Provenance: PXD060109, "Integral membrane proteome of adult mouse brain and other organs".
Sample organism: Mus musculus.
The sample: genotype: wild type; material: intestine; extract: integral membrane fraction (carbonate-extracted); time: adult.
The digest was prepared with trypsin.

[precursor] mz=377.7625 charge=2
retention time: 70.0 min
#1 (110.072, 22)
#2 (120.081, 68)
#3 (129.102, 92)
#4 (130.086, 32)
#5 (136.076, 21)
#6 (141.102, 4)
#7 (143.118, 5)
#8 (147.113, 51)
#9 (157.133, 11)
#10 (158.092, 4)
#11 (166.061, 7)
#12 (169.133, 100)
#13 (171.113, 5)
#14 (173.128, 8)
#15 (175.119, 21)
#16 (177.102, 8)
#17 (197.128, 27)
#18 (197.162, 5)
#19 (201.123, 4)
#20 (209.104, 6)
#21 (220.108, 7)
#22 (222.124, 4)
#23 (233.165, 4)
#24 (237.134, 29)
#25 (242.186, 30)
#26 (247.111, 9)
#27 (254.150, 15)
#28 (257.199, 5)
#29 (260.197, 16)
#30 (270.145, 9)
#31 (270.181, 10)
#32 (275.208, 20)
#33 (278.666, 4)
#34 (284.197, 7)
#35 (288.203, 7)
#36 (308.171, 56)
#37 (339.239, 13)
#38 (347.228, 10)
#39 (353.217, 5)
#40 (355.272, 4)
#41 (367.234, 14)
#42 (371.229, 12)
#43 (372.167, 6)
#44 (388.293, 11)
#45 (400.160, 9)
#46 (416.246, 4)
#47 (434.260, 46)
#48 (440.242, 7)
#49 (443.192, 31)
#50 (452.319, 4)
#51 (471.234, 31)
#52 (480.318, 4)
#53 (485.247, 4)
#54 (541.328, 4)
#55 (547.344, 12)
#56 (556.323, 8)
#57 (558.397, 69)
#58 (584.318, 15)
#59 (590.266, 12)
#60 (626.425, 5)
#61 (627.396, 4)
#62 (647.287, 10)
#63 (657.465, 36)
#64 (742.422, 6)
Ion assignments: 147.113 y1 +K; 275.208 y2 +K; 388.293 y3 +L; 558.397 y5 +GI; 657.465 y6 +V; 197.128 b2 +PV; 254.150 b3 +G; 367.234 b4 +I; 480.318 b5 +L; 129.102 y1-H2O; 130.086 y1-NH3; 257.199 y2-H2O; 169.133 a2; 339.239 a4; 270.181 internal VGI; 284.197 internal GIL; 355.272 internal ILK
Putative peptide: PVGILKK, 0.99
Intensity explained: 45%
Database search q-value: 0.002
Protein: Cytochrome P450 3A13 (Cyp3a13, Q64464)
Taxon: Mus musculus
Cleavage: one end was not made by the enzyme
Order not fixed by the main ion series: none